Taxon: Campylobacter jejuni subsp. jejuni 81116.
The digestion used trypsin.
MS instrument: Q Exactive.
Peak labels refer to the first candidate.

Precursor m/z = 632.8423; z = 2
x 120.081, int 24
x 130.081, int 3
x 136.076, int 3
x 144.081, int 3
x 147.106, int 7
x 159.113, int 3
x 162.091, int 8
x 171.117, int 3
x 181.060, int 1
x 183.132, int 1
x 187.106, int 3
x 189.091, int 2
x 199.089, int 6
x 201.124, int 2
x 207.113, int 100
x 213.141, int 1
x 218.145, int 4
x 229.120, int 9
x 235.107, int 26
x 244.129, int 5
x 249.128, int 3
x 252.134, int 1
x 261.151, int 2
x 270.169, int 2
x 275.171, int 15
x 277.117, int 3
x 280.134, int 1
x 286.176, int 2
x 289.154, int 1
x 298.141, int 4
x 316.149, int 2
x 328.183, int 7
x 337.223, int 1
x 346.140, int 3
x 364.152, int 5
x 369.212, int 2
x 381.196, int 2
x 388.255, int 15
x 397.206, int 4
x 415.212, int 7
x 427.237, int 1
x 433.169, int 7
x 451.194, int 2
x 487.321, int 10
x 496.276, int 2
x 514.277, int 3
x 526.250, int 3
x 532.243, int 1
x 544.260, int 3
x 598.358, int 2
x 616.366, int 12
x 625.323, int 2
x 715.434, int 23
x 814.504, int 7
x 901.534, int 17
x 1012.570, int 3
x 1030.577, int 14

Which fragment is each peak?
275.171 → y3 +GAK
388.255 → y4 +L
487.321 → y5 +V
616.366 → y6 +E
715.434 → y7 +V
814.504 → y8 +V
901.534 → y9 +S
1030.577 → y10 +E
235.107 → b2 +SF
364.152 → b3 +E
201.124 → y2-NH3
598.358 → y6-H2O
1012.570 → y10-H2O
346.140 → b3-H2O
433.169 → b4-H2O
532.243 → b5-H2O
207.113 → a2
159.113 → int. SV-CO
187.106 → int. SV
229.120 → int. VE
277.117 → int. FE
286.176 → int. SVV
298.141 → int. ESV-H2O
316.149 → int. ESV
120.081 → immonium F

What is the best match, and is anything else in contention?
1. SFESVVEVLGAK, 0.99

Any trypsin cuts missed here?
Zero missed sites.

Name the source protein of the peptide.
Heterodisulfide reductase subunit B (D0Y30_06235, A0A5T2BIB8), residues 171 to 182; the same sequence is also encoded elsewhere (other genes: 17).

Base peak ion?
m/z 207.113 is identified as a2, representing the first 2 residues (SF), charge 1+, minus CO.

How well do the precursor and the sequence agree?
Theory gives m/z 632.8428; the error is then -0.8 ppm.